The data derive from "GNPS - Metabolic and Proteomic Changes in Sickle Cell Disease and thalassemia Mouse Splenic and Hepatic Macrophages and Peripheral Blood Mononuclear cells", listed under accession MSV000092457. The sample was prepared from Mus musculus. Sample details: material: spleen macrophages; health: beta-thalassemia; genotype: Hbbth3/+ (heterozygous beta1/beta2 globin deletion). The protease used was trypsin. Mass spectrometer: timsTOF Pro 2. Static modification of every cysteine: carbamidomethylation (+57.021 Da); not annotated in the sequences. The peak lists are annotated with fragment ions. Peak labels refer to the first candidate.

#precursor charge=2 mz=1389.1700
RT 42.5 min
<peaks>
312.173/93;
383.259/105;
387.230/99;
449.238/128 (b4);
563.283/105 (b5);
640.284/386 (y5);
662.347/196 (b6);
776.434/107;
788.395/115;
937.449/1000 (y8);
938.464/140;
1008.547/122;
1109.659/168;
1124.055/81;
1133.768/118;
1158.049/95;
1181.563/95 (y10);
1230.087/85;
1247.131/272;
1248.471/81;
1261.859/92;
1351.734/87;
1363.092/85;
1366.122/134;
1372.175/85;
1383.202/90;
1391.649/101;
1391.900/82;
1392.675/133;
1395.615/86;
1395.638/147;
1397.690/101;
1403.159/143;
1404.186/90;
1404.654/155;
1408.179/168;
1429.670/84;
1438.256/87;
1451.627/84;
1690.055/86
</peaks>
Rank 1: TTFVNVIASGQFSEDMIPTVGFNM(ox)R
Est. probability: 0.90
Theoretical neutral mass: 2776.3200 Da
Error: +1.9 ppm
Bonds covered: 6 of 24
From protein: ADP-ribosylation factor-like protein 8B (Arl8b, Q9CQW2)
Position in protein: 34-58
Protein's organism: Mus musculus
Neutral mass: 2776.325 Da
Residues whose order the peaks leave open: T1-V4, I7-D15, M16-I17, P18-V20, G21-R25